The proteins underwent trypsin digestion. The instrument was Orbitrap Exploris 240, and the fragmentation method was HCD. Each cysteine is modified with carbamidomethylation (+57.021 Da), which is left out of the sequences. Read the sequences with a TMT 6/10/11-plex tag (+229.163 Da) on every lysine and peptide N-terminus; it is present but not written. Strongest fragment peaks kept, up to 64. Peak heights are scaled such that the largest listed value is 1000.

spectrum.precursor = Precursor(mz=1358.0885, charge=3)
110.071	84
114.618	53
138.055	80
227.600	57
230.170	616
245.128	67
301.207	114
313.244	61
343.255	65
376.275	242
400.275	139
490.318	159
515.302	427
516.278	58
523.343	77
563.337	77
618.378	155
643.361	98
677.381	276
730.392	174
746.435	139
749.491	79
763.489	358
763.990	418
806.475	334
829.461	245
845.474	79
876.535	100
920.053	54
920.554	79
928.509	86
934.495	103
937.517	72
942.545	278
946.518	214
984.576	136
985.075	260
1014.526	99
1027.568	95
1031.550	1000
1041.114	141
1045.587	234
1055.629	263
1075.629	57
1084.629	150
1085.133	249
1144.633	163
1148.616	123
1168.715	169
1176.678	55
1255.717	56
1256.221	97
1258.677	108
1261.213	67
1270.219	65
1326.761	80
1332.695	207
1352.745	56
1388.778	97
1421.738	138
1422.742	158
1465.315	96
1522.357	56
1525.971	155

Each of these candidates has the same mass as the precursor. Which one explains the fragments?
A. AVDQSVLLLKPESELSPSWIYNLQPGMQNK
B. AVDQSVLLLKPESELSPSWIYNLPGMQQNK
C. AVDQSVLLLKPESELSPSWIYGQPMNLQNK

B; AVDQSVLLLKPESELSPSWIYNLPGMQQNK. The b and y ions that match come to 25 for A, 27 for B and 22 for C.

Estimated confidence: firm, 99%
Matched peaks: 376.275 = y1, 490.318 = y2, 618.378 = y3, 746.435 = y4, 934.495 = y6, 1031.550 = y7, 516.278 = y7²⁺, 1144.633 = y8, 1258.677 = y9, 1421.738 = y10, 301.207 = b1, 400.275 = b2, 515.302 = b3, 643.361 = b4, 730.392 = b5, 829.461 = b6, 942.545 = b7, 1055.629 = b8, 1168.715 = b9, 1525.971 = b10, 763.489 = b10²⁺, 876.535 = b12²⁺, 920.053 = b13²⁺, 984.576 = b14²⁺, 1041.114 = b15²⁺, 1084.629 = b16²⁺, 1176.678 = b18²⁺, 1014.526 = y7-NH3, 1075.629 = b16-H2O²⁺, 230.170 = whole tag, 763.990 = b10²⁺ 13C, 920.554 = b13²⁺ 13C, 985.075 = b14²⁺ 13C, 1085.133 = b16²⁺ 13C, 1422.742 = y10 13C